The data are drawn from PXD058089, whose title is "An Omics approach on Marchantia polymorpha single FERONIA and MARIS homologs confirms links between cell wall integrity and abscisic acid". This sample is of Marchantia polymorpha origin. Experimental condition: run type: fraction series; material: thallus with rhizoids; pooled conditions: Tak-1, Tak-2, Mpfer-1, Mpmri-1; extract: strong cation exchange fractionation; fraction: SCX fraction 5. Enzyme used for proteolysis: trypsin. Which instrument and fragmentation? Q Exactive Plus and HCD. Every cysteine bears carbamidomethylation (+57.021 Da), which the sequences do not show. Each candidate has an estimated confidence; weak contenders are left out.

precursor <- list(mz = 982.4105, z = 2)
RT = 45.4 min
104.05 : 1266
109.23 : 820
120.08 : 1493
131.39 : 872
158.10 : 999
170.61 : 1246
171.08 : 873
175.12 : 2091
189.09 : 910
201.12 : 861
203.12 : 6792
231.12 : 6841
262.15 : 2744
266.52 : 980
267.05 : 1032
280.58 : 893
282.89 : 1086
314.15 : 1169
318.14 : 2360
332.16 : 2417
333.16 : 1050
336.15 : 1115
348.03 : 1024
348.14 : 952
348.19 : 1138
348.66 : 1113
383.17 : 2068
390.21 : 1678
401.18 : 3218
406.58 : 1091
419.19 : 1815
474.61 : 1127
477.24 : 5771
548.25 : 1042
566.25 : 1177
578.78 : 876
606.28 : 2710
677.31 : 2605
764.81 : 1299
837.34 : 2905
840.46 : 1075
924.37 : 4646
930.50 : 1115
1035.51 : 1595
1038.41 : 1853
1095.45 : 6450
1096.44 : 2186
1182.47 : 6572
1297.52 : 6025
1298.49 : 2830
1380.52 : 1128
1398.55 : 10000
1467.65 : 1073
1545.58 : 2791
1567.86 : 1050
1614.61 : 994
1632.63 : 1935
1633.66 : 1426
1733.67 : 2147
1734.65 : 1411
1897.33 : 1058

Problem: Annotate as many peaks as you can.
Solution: [(175.12, "y(1) +R"), (262.15, "y(2) +S"), (390.21, "y(3) +Q"), (477.24, "y(4) +S"), (606.28, "y(5) +E"), (677.31, "y(6) +A"), (837.34, "y(7) +C"), (924.37, "y(8) +S"), (1038.41, "y(9) +N"), (1095.45, "y(10) +G"), (1182.47, "y(11) +S"), (1297.52, "y(12) +D"), (1398.55, "y(13) +T"), (1632.63, "y(15) +SF"), (1733.67, "y(16) +T"), (231.12, "b(2) +MV"), (332.16, "b(3) +T"), (419.19, "b(4) +S"), (566.25, "b(5) +F"), (1380.52, "y(13)-H2O"), (764.81, "y(14)-NH3^2+"), (1614.61, "y(15)-H2O"), (314.15, "b(3)-H2O"), (401.18, "b(4)-H2O"), (548.25, "b(5)-H2O"), (203.12, "a(2)"), (171.08, "internal TS-H2O"), (189.09, "internal TS"), (201.12, "internal VT"), (318.14, "internal TSF-H2O"), (336.15, "internal TSF"), (104.05, "Imm-M"), (120.08, "Imm-F")]

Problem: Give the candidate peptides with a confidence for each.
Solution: MVTSFTDSGNSCAESQSR (near certain)

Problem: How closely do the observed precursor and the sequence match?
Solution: The m/z calculates to 982.4097, so the error is +0.9 ppm.

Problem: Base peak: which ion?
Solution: The ion y(13) gives the peak at m/z 1398.55; it corresponds to the last 13 residues (TDSGNSCAESQSR), charge 1+.